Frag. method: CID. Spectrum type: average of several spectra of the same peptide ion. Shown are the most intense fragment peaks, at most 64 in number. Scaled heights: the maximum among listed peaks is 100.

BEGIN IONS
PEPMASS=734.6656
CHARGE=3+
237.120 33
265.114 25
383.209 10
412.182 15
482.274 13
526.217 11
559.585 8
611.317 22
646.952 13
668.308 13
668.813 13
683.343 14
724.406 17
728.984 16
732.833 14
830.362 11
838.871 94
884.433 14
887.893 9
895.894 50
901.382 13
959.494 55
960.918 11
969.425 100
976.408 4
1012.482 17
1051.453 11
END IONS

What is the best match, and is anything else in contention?
#1 TYFNPDEHWQC[Carbamidomethyl]LEVAHR - 0.99

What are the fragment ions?
237.120 = a2; 265.114 = b2; 383.209 = y3; 412.182 = b3; 482.274 = y4; 526.217 = b4; 611.317 = y5; 668.308 = y10(2+); 668.813 = y10(2+) iso1; 724.406 = y6; 728.984 = precursor-NH3(3+); 732.833 = y11(2+); 830.362 = y13-NH3(2+); 838.871 = y13(2+); 884.433 = y7; 895.894 = y14(2+); 901.382 = b14-H2O(2+); 960.918 = y15-NH3(2+); 969.425 = y15(2+); 1012.482 = y8

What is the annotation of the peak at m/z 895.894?
m/z 895.894 corresponds to y14(2+), i.e. the last 14 residues (NPDEHWQCLEVAHR), charge 2+.

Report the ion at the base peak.
At m/z 969.425 the ion is y15(2+), which denotes the last 15 residues (FNPDEHWQCLEVAHR), charge 2+.

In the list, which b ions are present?
b2, b3 and b4.

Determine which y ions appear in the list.
y3, y4, y5, y6, y7, y8, y10, y11, y13, y14 and y15.